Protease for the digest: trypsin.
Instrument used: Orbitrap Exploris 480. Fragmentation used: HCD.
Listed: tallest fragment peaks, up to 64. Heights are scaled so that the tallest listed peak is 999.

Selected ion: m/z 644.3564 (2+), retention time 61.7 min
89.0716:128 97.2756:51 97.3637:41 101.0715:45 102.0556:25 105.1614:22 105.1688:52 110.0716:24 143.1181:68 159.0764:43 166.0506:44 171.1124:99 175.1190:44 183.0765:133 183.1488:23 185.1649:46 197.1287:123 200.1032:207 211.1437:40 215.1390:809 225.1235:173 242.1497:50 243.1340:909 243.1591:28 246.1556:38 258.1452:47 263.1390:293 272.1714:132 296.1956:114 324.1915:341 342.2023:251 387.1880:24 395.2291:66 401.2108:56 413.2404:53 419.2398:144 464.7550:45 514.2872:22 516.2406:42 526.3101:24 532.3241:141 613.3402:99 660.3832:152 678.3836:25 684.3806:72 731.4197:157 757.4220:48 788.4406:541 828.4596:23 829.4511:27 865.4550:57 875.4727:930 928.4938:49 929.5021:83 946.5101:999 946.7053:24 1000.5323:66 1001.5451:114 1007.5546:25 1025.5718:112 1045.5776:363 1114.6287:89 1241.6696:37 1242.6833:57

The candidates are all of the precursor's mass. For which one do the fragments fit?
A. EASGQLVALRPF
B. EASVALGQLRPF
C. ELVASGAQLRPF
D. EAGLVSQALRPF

(C)
Matched b and y ions: 4 for A, 6 for B, 13 for C and 5 for D.

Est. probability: 0.99
Fragment assignments: y2 (263.1390) | y3 (419.2398) | y4 (532.3241) | y5 (660.3832) | y6 (731.4197) | y7 (788.4406) | y8 (875.4727) | y9 (946.5101) | y10 (1045.5776) | b2 (243.1340) | b3 (342.2023) | b4 (413.2404) | b10 (1025.5718) | y9-H2O (928.4938) | y9-H2O++ (464.7550) | y10-H2O++ (514.2872) | b2-H2O (225.1235) | b3-H2O (324.1915) | b4-H2O (395.2291) | b10-H2O (1007.5546) | a1 (102.0556) | a2 (215.1390) | int. VA-CO (143.1181) | int. AS (159.0764) | int. VA (171.1124) | int. AQ (200.1032) | int. QL (242.1497) | int. VAS (258.1452) | imm(Q) (101.0715)